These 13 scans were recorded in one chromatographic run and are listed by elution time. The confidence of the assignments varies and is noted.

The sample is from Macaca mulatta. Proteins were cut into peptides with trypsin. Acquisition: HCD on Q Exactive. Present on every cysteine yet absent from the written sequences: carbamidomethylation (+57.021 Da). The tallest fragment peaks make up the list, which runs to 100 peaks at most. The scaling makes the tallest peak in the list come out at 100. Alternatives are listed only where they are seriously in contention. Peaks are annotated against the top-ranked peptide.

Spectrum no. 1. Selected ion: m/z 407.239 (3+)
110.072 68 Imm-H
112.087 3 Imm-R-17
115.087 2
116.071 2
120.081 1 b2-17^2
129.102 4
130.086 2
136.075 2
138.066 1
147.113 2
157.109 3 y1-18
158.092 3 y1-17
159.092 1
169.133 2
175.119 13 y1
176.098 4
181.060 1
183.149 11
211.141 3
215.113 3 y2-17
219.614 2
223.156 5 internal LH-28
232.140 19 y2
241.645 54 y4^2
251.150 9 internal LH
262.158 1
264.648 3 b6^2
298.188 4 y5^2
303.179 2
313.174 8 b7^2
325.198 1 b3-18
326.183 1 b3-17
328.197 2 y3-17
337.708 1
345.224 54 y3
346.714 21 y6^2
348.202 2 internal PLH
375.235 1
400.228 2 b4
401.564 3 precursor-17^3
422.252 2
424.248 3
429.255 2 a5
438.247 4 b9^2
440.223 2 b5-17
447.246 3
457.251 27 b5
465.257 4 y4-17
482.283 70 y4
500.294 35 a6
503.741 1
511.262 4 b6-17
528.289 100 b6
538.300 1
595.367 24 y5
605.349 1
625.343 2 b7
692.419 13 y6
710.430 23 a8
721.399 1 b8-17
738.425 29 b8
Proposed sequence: RVSGGAPLHLGR (confidence 99%)
Theoretical neutral mass: 1218.6945 Da | Bonds covered: 8 of 11

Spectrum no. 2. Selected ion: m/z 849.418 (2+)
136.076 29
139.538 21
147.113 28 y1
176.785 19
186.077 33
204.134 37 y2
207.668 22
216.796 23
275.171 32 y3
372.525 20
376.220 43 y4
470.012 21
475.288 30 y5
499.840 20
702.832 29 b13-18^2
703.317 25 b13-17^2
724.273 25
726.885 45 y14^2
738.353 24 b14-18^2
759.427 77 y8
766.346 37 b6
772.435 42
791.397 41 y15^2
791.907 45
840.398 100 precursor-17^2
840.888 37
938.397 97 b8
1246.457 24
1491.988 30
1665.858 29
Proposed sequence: DEERHVGDLGNVTAGK isolated at M+1 (confidence 99%)
Theoretical neutral mass: 1695.8176 Da | Bonds covered: 9 of 15

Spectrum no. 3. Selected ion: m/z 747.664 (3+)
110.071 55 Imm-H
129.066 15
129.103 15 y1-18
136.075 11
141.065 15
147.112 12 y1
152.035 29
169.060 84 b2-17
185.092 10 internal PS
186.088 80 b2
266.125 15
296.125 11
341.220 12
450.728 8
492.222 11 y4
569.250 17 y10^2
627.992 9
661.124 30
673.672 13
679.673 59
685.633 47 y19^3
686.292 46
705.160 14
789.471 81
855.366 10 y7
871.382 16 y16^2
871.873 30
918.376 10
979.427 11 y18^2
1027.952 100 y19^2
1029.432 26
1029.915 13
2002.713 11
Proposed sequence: GQPSEPEHGPSPGQDTFCQGK isolated at M+1 (confidence 90%)
Theoretical neutral mass: 2238.9600 Da | Bonds covered: 7 of 20

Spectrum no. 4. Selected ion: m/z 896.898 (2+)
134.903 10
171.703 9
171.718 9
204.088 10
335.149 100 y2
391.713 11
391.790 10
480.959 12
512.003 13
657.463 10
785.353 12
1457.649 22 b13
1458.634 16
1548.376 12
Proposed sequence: GRCFELQEAGPPDCR isolated at M+1 (confidence 60%); alternatively something unlisted (confidence 40%)

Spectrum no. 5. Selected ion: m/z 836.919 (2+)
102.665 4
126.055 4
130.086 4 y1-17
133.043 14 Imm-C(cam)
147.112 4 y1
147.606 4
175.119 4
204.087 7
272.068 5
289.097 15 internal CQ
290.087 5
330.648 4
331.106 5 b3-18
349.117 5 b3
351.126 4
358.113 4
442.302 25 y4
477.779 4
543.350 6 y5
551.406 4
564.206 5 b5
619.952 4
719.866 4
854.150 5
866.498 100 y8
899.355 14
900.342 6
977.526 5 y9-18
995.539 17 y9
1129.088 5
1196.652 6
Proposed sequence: STCQSLEPPETPVVK isolated at M+1 (confidence 99%)
Theoretical neutral mass: 1670.8185 Da | Bonds covered: 7 of 14 | Organism: Macaca mulatta

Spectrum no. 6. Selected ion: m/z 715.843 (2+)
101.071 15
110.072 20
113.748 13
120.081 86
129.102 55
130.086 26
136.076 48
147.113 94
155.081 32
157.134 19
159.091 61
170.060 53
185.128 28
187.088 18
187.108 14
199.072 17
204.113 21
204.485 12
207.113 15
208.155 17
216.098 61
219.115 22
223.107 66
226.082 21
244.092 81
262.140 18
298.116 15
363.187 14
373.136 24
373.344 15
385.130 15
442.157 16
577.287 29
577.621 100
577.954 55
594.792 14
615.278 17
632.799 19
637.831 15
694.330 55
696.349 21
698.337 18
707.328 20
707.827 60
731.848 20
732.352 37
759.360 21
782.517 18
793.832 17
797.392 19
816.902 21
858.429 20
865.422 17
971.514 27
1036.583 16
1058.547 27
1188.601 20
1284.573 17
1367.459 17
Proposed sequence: unassigned

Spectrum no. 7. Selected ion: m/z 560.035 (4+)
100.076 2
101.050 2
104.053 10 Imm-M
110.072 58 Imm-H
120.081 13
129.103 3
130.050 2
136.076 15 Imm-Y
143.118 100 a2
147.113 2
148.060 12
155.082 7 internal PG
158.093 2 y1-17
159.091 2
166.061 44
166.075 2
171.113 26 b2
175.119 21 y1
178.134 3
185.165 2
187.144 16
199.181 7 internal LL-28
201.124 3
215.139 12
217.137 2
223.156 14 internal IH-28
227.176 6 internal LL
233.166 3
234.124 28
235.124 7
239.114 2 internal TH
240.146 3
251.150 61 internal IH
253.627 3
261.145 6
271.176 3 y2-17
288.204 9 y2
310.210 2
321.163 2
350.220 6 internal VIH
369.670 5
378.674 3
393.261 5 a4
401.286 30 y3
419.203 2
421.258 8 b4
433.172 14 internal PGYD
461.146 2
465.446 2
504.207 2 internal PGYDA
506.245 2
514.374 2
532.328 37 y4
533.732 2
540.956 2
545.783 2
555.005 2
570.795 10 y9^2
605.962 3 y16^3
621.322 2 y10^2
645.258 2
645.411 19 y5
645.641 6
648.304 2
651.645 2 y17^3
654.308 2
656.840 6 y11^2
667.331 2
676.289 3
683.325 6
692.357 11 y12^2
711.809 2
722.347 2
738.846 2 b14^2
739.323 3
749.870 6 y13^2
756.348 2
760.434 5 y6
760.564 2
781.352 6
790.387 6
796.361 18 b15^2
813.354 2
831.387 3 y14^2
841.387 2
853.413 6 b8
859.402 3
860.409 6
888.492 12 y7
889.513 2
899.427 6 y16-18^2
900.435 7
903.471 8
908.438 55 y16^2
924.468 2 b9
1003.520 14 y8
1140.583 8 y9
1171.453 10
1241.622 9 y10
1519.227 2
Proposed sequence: AVIHPGYDAATHDQDIMLLR isolated at M+1 (confidence 99%)
Theoretical neutral mass: 2235.1106 Da | Bonds covered: 17 of 19 | Organism: Macaca mulatta

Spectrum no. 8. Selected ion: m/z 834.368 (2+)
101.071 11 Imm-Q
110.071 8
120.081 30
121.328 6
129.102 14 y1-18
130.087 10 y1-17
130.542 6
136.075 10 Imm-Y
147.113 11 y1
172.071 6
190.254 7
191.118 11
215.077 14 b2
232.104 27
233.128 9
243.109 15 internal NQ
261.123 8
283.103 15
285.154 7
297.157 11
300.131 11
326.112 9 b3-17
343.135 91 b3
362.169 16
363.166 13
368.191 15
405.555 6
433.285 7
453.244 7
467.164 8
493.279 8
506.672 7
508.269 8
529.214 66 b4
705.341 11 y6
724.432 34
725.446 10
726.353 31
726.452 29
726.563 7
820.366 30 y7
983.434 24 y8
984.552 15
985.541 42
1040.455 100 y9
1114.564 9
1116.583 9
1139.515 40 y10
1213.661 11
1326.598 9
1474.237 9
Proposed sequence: [+43.0058]-GNQWVGYDDQESVK (confidence 85%); alternatively something unlisted (confidence 15%)
Theoretical neutral mass: 1666.7223 Da | Bonds covered: 8 of 13

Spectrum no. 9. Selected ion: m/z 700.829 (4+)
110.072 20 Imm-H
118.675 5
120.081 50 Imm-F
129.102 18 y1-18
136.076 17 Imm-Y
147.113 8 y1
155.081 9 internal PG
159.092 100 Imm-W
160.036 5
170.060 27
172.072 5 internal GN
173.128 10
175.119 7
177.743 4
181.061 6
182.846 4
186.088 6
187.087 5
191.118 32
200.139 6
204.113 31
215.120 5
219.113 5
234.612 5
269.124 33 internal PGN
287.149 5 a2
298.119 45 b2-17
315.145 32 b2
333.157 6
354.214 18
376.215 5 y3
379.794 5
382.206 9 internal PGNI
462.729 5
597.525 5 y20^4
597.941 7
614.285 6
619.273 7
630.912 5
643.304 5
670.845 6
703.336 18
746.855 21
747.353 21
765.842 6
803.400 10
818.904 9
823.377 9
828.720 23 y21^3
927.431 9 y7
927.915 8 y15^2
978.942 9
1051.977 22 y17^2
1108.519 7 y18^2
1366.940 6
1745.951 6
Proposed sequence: WQPGNIFTCSVMHEALHNHYTQK isolated at M+2 (confidence 85%); alternatively something unlisted (confidence 15%)
Theoretical neutral mass: 2797.2853 Da | Bonds covered: 8 of 22

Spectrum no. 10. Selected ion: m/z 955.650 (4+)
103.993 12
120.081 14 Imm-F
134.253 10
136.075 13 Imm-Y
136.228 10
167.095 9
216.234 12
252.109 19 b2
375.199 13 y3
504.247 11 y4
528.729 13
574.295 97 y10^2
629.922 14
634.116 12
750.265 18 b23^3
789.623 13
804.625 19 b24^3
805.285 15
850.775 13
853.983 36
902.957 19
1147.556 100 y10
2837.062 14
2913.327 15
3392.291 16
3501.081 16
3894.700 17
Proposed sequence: NHGADDDGGDDGDDGPRHSAGDDYFIPSQAFLEAER isolated at M+1 (confidence 60%); alternatively something unlisted (confidence 40%)

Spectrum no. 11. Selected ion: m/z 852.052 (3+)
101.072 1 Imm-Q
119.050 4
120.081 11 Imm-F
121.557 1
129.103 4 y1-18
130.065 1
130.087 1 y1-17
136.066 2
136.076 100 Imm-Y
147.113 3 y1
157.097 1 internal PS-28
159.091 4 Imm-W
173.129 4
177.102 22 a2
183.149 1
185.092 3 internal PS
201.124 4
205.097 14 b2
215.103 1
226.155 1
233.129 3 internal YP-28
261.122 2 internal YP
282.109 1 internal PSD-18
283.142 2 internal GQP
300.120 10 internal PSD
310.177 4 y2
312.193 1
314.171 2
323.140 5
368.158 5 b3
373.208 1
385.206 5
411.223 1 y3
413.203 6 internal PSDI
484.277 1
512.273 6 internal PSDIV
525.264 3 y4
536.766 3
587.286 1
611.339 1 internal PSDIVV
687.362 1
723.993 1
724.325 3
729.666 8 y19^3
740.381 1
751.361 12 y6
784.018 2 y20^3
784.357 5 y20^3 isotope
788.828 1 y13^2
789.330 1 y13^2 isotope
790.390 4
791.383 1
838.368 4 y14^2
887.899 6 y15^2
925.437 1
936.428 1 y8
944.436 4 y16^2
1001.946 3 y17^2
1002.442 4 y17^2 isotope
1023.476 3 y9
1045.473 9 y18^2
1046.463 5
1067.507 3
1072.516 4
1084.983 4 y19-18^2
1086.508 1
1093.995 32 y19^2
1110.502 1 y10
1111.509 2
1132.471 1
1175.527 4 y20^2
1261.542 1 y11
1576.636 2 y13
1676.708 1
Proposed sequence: GFYPSDIVVEWESSGQPENTYK, carrying a sodium ion in place of a proton (+21.982 Da) at an undetermined site (confidence 90%)

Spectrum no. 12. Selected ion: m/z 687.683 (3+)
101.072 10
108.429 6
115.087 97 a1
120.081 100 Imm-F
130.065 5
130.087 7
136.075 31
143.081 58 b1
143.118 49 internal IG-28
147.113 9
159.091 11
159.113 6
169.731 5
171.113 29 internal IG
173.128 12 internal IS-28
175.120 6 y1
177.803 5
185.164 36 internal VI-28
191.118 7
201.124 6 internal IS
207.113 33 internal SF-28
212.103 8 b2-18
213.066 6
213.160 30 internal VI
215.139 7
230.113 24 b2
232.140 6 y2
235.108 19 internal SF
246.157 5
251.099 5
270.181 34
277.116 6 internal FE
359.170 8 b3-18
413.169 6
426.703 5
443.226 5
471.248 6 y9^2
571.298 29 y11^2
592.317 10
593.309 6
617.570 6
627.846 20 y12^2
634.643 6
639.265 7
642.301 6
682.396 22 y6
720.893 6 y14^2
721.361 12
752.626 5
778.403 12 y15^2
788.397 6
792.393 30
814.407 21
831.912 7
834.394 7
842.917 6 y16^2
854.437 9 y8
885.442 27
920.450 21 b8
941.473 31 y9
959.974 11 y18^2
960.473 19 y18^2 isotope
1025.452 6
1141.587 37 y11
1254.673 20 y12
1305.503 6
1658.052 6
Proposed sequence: [+43.0058]-VSFEDSVISLSGDHSIIGR (confidence 85%); alternatively something unlisted (confidence 15%)
Theoretical neutral mass: 2060.0174 Da | Bonds covered: 12 of 18

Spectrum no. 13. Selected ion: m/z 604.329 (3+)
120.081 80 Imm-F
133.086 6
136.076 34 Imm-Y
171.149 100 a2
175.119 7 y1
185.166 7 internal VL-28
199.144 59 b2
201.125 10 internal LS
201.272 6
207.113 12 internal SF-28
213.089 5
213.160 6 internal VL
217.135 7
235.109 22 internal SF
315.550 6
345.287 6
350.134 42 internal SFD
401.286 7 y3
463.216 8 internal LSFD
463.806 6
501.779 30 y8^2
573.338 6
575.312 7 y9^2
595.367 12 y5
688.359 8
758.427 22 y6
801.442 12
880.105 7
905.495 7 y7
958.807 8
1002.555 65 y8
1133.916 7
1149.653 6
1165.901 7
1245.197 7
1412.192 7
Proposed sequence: VVLSFDFPFYGHLLR isolated at M+1 (confidence 99%)
Theoretical neutral mass: 1808.9614 Da | Bonds covered: 8 of 14